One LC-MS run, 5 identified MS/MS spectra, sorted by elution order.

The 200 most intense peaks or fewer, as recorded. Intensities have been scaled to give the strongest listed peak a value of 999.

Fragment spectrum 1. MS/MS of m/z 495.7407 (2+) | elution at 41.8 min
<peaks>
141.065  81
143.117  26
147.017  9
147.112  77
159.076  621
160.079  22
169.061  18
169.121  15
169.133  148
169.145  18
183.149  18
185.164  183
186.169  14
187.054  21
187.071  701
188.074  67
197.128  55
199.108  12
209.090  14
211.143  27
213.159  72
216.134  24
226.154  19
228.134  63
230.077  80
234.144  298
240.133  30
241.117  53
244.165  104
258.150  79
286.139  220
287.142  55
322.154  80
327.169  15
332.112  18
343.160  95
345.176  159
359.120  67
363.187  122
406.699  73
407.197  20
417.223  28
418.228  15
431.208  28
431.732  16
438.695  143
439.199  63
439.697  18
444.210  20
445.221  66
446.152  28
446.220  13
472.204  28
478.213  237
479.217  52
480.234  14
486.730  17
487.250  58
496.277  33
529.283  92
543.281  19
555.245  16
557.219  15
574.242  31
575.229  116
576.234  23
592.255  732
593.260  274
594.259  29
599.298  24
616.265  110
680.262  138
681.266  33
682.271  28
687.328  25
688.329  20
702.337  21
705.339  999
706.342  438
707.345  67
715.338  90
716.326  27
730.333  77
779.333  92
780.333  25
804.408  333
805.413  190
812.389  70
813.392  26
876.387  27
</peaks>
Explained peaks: 705.339: y6, 592.255: y5, 187.071: b2, 159.076: a2, 706.342: y6 isotope, 804.408: y7, 234.144: y2, 593.260: y5 isotope, 478.213: y4, 286.139: b3, 805.413: y7 isotope, 185.164: internal VI-28, 575.229: y5-17, 147.112: y1, 213.159: internal VI, 707.345: y6 2nd isotope, 188.074: b2 isotope, 359.120: internal NED, 228.134: internal IN, 287.142: b3 isotope, 479.217: y4 isotope, 574.242: y5-18, 594.259: y5 2nd isotope, 472.204: internal INED, 446.152: internal NEDS, 687.328: y6-18, 216.134: y2-18, 576.234: y5-17 isotope, 160.079: a2 isotope, 688.329: y6-18 isotope, 169.061: b2-18, 486.730: prec-18^2, 186.169: internal VI-28 isotope
Best match: DAVINEDSK
Posterior probability: 0.85
Other contenders: DAVINDESK (0.05)
Modifications: none
Elemental formula: C40H67N11O18
Bonds covered: 6 of 8
Observed mass: 989.467 Da

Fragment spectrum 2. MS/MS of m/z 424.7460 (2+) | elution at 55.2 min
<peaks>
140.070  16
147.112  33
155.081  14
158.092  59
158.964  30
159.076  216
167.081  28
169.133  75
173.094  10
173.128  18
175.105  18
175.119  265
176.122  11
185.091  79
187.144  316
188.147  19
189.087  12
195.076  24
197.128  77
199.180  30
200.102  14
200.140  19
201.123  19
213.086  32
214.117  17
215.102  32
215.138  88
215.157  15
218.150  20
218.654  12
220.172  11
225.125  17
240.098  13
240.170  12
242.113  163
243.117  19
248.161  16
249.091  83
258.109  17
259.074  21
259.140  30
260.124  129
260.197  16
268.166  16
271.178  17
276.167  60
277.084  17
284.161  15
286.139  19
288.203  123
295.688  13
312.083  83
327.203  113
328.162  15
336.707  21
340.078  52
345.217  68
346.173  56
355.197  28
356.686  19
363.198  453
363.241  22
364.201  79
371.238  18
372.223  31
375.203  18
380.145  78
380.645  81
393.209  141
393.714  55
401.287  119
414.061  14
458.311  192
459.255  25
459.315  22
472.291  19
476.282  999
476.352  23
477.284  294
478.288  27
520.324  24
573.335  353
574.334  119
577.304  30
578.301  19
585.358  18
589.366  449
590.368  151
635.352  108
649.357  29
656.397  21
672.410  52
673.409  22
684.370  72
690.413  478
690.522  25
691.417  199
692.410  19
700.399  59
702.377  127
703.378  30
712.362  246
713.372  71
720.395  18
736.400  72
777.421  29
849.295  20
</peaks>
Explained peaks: 476.282: y4, 690.413: y6, 363.198: y3, 589.366: y5, 187.144: internal TL-28, 477.284: y4 isotope, 175.119: y1, 159.076: b2, 691.417: y6 isotope, 242.113: b3-18, 590.368: y5 isotope, 260.124: b3, 215.138: internal TL, 364.201: y3 isotope, 197.128: internal TL-18, 276.167: y2, 158.092: y1-17, 346.173: y3-17, 672.410: y6-18, 372.223: y7-18^2, 259.140: y2-17, 355.197: b4-18, 478.288: y4 2nd isotope, 459.255: y4-17, 673.409: y6-18 isotope, 336.707: y6-18^2, 188.147: internal TL-28 isotope, 201.123: internal LS, 243.117: b3-18 isotope, 173.128: internal LS-28, 155.081: internal AT-18, 189.087: internal ST, 176.122: y1 isotope, 173.094: internal AT
Best match: SATLLSTR
Posterior probability: 0.98
Modifications: none
Elemental formula: C35H65N11O13
Bonds covered: 6 of 7
Observed mass: 847.477 Da

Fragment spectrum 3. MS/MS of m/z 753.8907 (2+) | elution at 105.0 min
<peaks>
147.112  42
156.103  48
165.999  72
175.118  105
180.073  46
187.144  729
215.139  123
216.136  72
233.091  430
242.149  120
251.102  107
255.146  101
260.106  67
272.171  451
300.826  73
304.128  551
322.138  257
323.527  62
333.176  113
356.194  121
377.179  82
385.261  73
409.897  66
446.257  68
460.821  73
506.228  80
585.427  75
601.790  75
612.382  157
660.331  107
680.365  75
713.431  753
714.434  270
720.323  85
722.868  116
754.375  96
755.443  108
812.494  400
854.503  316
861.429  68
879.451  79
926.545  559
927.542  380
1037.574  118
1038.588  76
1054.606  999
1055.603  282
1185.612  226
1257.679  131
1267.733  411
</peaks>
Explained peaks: 1054.606: y9, 713.431: y6, 187.144: internal TI-28, 926.545: y8, 304.128: b3-18, 272.171: y2, 233.091: b2-18, 812.494: y7, 927.542: y8 isotope, 1055.603: y9 isotope, 714.434: y6 isotope, 322.138: b3, 612.382: y5, 215.139: internal TI, 1037.574: y9-17, 251.102: b2, 175.118: y1, 255.146: y2-17, 385.261: y3, 260.106: internal MQ
Best match: YSAMQNVTINLPR
Posterior probability: 0.99
Modifications: none
Elemental formula: C65H107N19O20S
Bonds covered: 10 of 12
Observed mass: 1505.767 Da

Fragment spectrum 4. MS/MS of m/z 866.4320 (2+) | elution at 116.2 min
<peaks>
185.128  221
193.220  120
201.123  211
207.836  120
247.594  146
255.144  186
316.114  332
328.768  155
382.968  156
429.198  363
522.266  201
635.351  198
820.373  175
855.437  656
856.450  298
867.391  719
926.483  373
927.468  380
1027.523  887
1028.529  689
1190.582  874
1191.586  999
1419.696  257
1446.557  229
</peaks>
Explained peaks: 1191.586: y10 isotope, 1027.523: y9, 1190.582: y10, 1028.529: y9 isotope, 855.437: y7, 429.198: b4, 316.114: internal AED, 185.128: b2, 201.123: internal IS, 522.266: y4, 635.351: y5, 255.144: y2-17
Best match: IAEDLYTAGYISYPR
Posterior probability: 0.99
Modifications: none
Elemental formula: C80H118N18O25
Bonds covered: 7 of 14
Observed mass: 1730.849 Da

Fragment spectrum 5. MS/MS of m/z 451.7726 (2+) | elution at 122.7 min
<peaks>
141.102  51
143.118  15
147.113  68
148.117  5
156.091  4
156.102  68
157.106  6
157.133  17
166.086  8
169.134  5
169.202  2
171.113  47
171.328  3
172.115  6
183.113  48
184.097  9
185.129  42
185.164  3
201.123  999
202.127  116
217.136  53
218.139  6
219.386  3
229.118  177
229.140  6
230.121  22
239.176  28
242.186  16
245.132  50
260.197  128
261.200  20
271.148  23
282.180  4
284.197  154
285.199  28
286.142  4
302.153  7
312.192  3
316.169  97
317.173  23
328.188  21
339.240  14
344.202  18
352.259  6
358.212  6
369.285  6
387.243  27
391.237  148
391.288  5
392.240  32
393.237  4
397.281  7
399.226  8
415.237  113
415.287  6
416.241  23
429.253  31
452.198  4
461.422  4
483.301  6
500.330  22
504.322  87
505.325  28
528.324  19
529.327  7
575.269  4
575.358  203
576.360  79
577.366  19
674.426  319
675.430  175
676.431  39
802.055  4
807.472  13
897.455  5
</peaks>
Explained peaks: 201.123: a2, 674.426: y6, 575.358: y5, 229.118: b2, 675.430: y6 isotope, 284.197: internal IVA, 391.237: y3, 260.197: y2, 202.127: a2 isotope, 415.237: internal VAIM, 316.169: internal AIM, 504.322: y4, 576.360: y5 isotope, 147.113: y1, 217.136: internal IM-28, 245.132: internal IM, 171.113: internal VA, 185.129: internal AI, 676.431: y6 2nd isotope, 392.240: y3 isotope, 429.253: internal AIML, 285.199: internal IVA isotope, 505.325: y4 isotope, 317.173: internal AIM isotope, 416.241: internal VAIM isotope, 230.121: b2 isotope, 328.188: b3, 261.200: y2 isotope, 577.366: y5 2nd isotope, 157.133: internal AI-28, 242.186: y2-18, 143.118: internal VA-28, 399.226: b4, 397.281: internal IVAI, 172.115: internal VA isotope, 218.139: internal IM-28 isotope, 148.117: y1 isotope
Best match: DIVAIMLK
Posterior probability: 0.95
Modifications: none
Elemental formula: C41H75N9O11S
Bonds covered: 6 of 7
Observed mass: 901.531 Da

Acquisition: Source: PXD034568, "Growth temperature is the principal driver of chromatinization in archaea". Conditions of this sample: organism: Methanomassiliicoccus luminyensis; strain: DSM 25720; material: cells; extract: whole cell extract; time: 10 days growth. The peptides result from digestion with trypsin. Instrument: Q Exactive; fragmentation: HCD.